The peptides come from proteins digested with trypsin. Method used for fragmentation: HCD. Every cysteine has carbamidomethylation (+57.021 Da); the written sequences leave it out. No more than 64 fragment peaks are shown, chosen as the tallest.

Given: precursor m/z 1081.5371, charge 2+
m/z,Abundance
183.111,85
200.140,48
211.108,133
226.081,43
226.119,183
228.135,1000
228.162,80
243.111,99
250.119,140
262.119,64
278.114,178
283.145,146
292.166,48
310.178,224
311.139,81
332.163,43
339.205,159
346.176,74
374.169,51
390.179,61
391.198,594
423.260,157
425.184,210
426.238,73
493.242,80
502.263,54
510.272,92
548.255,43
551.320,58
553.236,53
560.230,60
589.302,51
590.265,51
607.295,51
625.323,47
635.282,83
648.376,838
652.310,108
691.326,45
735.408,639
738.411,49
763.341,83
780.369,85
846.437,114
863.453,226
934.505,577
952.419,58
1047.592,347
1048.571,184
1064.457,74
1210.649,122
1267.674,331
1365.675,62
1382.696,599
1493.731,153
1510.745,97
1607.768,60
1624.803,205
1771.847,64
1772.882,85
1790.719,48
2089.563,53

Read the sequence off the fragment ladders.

At charge 2+, a precursor m/z of 1081.5371 gives a neutral mass of 2161.060 Da.

The y ions, taken from the C-terminus, build up from water plus a proton (19.018):
y2 310.178: +291.160 = a gap (could be K + Y, in either order)
y3 423.260: +113.082 = L/I
y4 551.320: +128.060 = Q
y5 648.376: +97.056 = P
y6 735.408: +87.032 = S
y7 863.453: +128.045 = Q
y8 934.505: +71.052 = A
y9 1047.592: +113.087 = L/I
y10 1210.649: +163.057 = Y
y11 1267.674: +57.025 = G
y12 1382.696: +115.022 = possibly D
y13 1510.745: +128.049 = Q
y14 1624.803: +114.058 = N
From the last y ion to the whole peptide (MH+): 537.26 = a gap, left open

Reading the b ions from the N-terminus, with a proton (1.007) as the start:
b2 228.135: +227.128 = a gap (could be A + R, or L/I + N, or Q + V, in either order)
b3 391.198: +163.063 = Y
b5 652.310: +261.112 = a gap (could be F + N, in either order)
b6 780.369: +128.059 = Q
b8 952.419: +172.050 = a gap (could be D + G, in either order)

Between the cleavages of b 391.198 and y 1624.803, by the precursor mass: 147.07 = F

These steps get as far as <gap 227.128>YFNQ<gap 115.022>GYLAQSPQL<gap 291.160>, leaving the gaps open. Read L as L or I.

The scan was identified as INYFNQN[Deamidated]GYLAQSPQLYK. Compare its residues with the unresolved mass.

227.128 Da is IN, whose residues add up to 227.127.
115.022 Da is N[Deamidated], whose residues add up to 115.027.
291.160 Da is YK, whose residues add up to 291.158.
The whole peptide comes to 2161.048 Da, against 2161.060 measured.

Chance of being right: 99%
What each peak is:
a2	200.140
b2-17	211.108
internal PQ	226.119
b2	228.135
internal NQ	243.111
internal NY-28	250.119
internal FN	262.119
internal NY	278.114
internal YF-28	283.145
y2-18	292.166
y2	310.178
internal YF	311.139
internal PQL	339.205
b3-17	374.169
internal FNQ	390.179
b3	391.198
y3	423.260
internal NYF	425.184
internal SPQL	426.238
y4	551.320
b5-17	635.282
y5	648.376
b5	652.310
y6	735.408
b6-17	763.341
b6	780.369
y7-17	846.437
y7	863.453
y8	934.505
b8	952.419
y9	1047.592
y10	1210.649
y11	1267.674
y12-17	1365.675
y12	1382.696
y13-17	1493.731
y13	1510.745
y14-17	1607.768
y14	1624.803
y15	1771.847